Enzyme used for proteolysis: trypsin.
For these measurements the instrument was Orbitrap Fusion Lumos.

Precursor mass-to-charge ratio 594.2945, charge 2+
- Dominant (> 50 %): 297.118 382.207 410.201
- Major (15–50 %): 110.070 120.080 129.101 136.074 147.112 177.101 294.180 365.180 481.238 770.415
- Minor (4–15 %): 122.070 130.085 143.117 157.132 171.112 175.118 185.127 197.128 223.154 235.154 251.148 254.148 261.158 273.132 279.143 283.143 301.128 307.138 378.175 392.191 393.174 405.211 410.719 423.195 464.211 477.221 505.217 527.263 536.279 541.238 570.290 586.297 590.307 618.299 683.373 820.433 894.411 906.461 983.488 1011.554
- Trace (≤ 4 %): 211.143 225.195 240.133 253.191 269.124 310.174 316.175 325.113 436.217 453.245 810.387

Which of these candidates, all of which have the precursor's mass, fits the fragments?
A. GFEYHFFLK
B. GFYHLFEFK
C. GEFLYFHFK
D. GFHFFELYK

Candidate B, GFYHLFEFK. Per candidate, the matched b and y ions number 2 for A, 10 for B, 3 for C and 3 for D.

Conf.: 0.99
Peak annotations: immonium H at 110.070; immonium F at 120.080; y1-H2O at 129.101; y1-NH3 at 130.085; immonium Y at 136.074; y1 at 147.112; a2 at 177.101; y2 at 294.180; y3-H2O at 405.211; y6++ at 410.719; a4 at 477.221; b4 at 505.217; y4 at 570.290; a5 at 590.307; b5 at 618.299; y5 at 683.373; y6 at 820.433; b7 at 894.411; y7 at 983.488